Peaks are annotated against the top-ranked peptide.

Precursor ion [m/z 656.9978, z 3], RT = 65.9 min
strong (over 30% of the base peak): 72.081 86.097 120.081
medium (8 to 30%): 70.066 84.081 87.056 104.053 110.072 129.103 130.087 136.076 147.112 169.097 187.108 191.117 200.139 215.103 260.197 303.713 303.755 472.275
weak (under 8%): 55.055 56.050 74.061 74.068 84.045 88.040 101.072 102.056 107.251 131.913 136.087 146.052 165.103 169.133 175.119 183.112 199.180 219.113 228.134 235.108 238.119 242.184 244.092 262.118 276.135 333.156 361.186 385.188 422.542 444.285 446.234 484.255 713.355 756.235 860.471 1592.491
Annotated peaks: 86.097 (Imm-L/I), 72.081 (Imm-V), 120.081 (Imm-F), 70.066 (Imm-P), 129.103 (y1-H2O), 147.112 (y1), 191.117 (a2), 87.056 (Imm-N), 472.275 (y4), 84.081 (Imm-K-NH3), 136.076 (Imm-Y), 187.108 (VS internal), 260.197 (y2), 169.097 (VS-H2O internal), 104.053 (Imm-M), 130.087 (y1-NH3), 200.139 (NL-CO internal), 333.156 (b3), 74.061 (y1^2+), 102.056 (Imm-E), 244.092 (NE internal), 88.040 (Imm-D), 228.134 (NL internal), 84.045 (Imm-E-H2O), 219.113 (b2), 242.184 (y2-H2O), 446.234 (b4), 262.118 (FN internal)
Ranked matches:
1. AFNLMVSTINENYPDLK 0.90
Molecular formula: C88H137N21O28S
Calculated monoisotopic mass: 1967.9663 Da
Cleavages seen: 6 of 16
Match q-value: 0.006
Precursor neutral mass: 1967.972 Da
Order not shown by the fragments: A1-F2, M5-Y13, P14-D15

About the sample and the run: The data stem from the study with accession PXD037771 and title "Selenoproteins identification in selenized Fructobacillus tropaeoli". Origin (species): Fructobacillus tropaeoli. The sample: strain: CRL 2034; material: cell-free extract; medium: MRSf; time: 24 h growth; extract: size-exclusion chromatography selenium peak fraction, trypsin digest. The proteins underwent trypsin digestion. These are HCD spectra acquired on Q Exactive HF.